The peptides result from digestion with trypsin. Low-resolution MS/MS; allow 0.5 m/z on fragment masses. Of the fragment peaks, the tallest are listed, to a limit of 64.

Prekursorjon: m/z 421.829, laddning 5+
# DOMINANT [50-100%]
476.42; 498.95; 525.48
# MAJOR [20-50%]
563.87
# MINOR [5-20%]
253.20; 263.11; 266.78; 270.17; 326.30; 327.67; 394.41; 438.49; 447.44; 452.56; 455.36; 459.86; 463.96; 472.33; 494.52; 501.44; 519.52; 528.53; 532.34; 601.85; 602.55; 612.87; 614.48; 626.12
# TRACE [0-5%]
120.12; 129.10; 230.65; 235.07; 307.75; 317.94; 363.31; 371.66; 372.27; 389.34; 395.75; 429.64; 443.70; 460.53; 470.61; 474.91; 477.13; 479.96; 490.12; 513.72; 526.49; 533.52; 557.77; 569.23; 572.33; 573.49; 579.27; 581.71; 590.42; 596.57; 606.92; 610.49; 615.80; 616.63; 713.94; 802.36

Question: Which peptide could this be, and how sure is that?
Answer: LRFDFSHFEAIKPEQIK
Probability: 99%

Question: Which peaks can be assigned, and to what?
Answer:
120.12,imm(F)
253.20,b2-NH3
266.78,b4^2+
270.17,b2
389.34,a3
447.44,y11^3+
463.96,y8^2+
476.42,y12^3+
519.52,y9-H2O^2+ or y13-H2O^3+
525.48,y13^3+
528.53,y9^2+
532.34,b4
533.52,b4 M+1
563.87,y14^3+
590.42,b9^2+
601.85,y10^2+
612.87,y15^3+
614.48,y5
713.94,y12^2+

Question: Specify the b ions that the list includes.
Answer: b2, b4 and b9.